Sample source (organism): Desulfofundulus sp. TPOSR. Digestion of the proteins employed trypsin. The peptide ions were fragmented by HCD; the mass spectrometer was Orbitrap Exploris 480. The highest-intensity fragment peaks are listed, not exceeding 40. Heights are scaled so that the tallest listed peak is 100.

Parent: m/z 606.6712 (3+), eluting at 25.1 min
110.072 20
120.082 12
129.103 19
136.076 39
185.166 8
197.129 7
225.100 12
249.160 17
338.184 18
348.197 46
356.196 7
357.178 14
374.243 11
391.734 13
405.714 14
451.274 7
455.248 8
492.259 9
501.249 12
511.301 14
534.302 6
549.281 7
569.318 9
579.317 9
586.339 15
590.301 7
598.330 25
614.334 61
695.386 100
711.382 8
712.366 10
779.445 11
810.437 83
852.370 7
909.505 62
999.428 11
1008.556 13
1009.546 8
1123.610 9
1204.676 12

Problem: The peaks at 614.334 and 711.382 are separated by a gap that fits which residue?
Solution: The difference is 97.048, which corresponds to proline (P), residue mass 97.053.

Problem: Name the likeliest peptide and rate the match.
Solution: YLSHLPVVVDPSHGIGK
Confidence in the match: 99%

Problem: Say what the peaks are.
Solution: 110.07 (immonium H) | 129.10 (y_1-H2O) | 136.08 (immonium Y) | 197.13 (int PV) | 225.10 (int SH) | 249.16 (a_2) | 338.18 (int LSH) | 348.20 (y_7^2) | 356.20 (b_6^2) | 374.24 (y_4) | 405.71 (y_8^2) | 455.25 (y_9^2) | 492.26 (int PSHGI) | 501.25 (b_4) | 511.30 (y_5) | 549.28 (int PSHGIG) | 586.34 (a_5) | 598.33 (y_6) | 614.33 (b_5) | 695.39 (y_7) | 711.38 (b_6) | 810.44 (b_7) | 909.51 (b_8) | 1008.56 (y_10) | 1123.61 (b_10) | 1204.68 (y_12)